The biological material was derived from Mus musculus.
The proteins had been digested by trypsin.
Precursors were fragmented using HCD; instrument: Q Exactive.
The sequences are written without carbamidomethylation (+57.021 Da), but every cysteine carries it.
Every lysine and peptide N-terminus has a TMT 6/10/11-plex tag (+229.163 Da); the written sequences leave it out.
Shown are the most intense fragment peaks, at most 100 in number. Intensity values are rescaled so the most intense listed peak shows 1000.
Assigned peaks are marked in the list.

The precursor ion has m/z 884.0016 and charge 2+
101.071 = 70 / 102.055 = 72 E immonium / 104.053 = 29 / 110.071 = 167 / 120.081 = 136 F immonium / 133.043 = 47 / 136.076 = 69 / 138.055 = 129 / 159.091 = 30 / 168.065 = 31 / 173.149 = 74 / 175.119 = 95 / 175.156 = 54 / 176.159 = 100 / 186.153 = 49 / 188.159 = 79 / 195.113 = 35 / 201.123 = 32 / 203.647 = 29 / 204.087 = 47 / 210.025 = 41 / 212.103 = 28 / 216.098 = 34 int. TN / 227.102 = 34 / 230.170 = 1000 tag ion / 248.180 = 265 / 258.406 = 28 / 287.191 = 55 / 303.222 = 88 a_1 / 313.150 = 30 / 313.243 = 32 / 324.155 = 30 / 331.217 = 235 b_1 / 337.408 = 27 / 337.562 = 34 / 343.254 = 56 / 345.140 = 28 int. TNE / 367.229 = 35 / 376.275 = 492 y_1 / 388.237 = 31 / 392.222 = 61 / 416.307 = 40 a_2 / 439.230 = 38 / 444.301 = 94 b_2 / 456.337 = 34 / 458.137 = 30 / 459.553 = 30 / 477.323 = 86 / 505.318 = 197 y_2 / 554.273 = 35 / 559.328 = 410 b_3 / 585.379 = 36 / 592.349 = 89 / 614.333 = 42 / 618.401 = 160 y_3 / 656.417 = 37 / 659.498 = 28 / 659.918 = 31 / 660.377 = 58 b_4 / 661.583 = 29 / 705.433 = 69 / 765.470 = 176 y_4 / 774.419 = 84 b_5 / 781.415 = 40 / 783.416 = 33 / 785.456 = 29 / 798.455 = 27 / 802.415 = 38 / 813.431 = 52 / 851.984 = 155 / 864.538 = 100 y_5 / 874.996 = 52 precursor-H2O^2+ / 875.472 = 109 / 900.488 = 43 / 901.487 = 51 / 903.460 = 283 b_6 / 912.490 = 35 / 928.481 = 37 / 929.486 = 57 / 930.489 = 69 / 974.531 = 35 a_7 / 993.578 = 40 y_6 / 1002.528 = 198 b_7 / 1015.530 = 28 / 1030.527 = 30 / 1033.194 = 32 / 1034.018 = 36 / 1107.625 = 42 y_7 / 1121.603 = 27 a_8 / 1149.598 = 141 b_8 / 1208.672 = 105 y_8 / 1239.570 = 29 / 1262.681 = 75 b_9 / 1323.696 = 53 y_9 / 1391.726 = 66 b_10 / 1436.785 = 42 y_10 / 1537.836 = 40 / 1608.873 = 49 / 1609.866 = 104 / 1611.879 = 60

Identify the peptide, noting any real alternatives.
TLDTNEVFLEK
How sure: 99%